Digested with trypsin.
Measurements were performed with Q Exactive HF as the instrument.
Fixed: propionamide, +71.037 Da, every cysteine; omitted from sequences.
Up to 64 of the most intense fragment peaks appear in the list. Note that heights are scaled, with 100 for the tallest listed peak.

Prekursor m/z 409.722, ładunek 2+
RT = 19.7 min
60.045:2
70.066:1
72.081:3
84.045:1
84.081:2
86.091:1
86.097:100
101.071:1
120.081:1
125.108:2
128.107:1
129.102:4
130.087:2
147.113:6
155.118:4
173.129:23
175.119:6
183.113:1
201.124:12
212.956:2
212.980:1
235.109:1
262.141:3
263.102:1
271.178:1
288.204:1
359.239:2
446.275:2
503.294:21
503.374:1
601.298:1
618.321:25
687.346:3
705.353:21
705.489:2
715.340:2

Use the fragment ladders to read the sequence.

In neutral form, the 2+ precursor at m/z 409.722 has a mass of 817.429 Da.

y series (read from the C-terminus; start 19.018, water plus a proton):
y1 175.119: +156.101 = R
y2 288.204: +113.085 = L/I
y3 359.239: +71.035 = A
y4 446.275: +87.036 = S
y5 503.294: +57.019 = G
y6 618.321: +115.027 = D
y7 705.353: +87.032 = S
Subtract the last y ion from the whole peptide (MH+): 113.08 = L/I

The peptide assignment is LSDGSALR, for which the calculated mass is 817.429 Da. The masses do not tell L from I, so that choice is not read from the ladders.

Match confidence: very strong
Ion assignments:
60.05 imm. S
86.10 imm. L/I
173.13 a2+
175.12 y1+
183.11 b2-H2O+
201.12 b2+
271.18 y2-NH3+
288.20 y2+
359.24 y3+
446.28 y4+
503.29 y5+
601.30 y6-NH3+
618.32 y6+
687.35 y7-H2O+
705.35 y7+